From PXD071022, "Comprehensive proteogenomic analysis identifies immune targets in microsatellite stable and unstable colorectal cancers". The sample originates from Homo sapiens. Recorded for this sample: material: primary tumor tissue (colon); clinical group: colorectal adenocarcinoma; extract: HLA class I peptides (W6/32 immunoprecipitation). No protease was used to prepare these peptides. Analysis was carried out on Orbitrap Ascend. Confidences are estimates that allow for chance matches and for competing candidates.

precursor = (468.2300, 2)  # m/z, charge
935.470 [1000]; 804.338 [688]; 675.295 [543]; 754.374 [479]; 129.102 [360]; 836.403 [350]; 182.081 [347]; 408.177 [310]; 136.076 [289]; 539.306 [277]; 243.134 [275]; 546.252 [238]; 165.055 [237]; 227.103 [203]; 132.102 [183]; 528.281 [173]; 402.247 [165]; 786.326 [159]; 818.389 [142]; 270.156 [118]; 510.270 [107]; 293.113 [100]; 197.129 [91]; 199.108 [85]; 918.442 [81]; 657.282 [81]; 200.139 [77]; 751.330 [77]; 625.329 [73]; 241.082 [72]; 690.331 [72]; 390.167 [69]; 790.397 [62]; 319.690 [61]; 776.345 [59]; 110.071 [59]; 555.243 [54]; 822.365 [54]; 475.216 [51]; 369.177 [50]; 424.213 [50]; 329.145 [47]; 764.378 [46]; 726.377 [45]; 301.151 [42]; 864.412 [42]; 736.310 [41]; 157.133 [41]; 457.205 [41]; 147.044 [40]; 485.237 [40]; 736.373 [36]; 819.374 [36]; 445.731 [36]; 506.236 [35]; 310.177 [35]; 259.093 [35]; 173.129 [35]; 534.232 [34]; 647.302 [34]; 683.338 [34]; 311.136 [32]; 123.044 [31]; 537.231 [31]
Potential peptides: {"AKSGPSPEY": "85%"}
Mods: none
Monoisotopic mass: 934.4396 Da
Intensity explained: 25%
Bond coverage: 5 of 8
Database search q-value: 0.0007
Identified fragments: 182.081 -> y1 | 408.177 -> y3 | 736.310 -> y7 | 864.412 -> y8 | 200.139 -> b2 | 528.281 -> b6 | 625.329 -> b7 | 754.374 -> b8 | 293.113 -> y2-H2O | 390.167 -> y3-H2O | 510.270 -> b6-H2O | 369.177 -> b8-NH3++ | 726.377 -> a8 | 329.145 -> int. SGPS | 136.076 -> imm(Y)